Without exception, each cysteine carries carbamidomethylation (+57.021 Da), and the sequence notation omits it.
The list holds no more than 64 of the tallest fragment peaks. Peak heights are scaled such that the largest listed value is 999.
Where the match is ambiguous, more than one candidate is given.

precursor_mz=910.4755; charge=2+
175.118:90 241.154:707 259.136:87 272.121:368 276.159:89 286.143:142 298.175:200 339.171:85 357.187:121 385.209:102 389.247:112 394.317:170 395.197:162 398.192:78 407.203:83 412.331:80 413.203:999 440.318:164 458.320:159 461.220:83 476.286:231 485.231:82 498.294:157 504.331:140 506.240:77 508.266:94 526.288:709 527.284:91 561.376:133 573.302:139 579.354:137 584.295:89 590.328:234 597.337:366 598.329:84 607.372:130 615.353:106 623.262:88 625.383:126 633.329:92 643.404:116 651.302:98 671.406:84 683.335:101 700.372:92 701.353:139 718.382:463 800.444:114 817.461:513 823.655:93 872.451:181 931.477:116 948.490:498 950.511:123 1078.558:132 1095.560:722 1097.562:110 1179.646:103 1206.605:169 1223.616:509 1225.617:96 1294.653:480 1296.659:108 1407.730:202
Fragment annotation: 175.12 -> y1, 241.15 -> b2, 259.14 -> y2-NH3, 272.12 -> VGD internal, 286.14 -> GDL internal, 298.18 -> b3, 385.21 -> a4, 389.25 -> y3, 395.20 -> b4-H2O, 413.20 -> b4, 476.29 -> y4, 498.29 -> a5, 506.24 -> QFMV internal, 526.29 -> b5, 527.28 -> b5 iso1, 573.30 -> y5-NH3, 590.33 -> y5, 700.37 -> y6-H2O, 701.35 -> y6-NH3, 718.38 -> y6, 817.46 -> y7, 872.45 -> b8, 931.48 -> y8-NH3, 948.49 -> y8, 1095.56 -> y9, 1206.61 -> y10-NH3, 1223.62 -> y10, 1294.65 -> y11, 1407.73 -> y12
First choice: [Formyl]-IVGDLAQFMVQNSLTR, good, 85%
Calculated monoisotopic mass: 1818.9298 Da | Precursor mass error: +3.6 ppm | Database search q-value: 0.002 | Protein: Pyruvate carboxylase (PC, A0A671YZ76) | Residues: 920-935 | Neutral mass: 1818.936 Da | Residues the ladder does not order: I1-V2, L14-T15

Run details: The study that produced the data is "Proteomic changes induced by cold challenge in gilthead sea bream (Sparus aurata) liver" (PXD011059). Sample origin: Sparus aurata. The study examines how liver protein abundance in juvenile gilthead sea bream changes when water temperature drops, mimicking winter conditions. Fish in recirculating aquaculture tanks were cooled from 18 °C to 11 °C over 4 weeks, then held at 11 °C for 4 more weeks. Livers were sampled at the start (t0), end of cooling (t1) and end of cold maintenance (t2), pooled in three pools of three fish per time point, and analysed by label-free shotgun proteomics with two technical replicates. Sample details: material: liver (pool of three fish); time: t1 (end of 4-week cooling to 11 °C); medium: experimental feed formulation; setting: recirculating aquaculture system tanks; extract: urea/thiourea/CHAPS protein extract, filter-aided tryptic digest. Digestion was done with trypsin. Measurements were performed with Q-Tof Ultima as the instrument.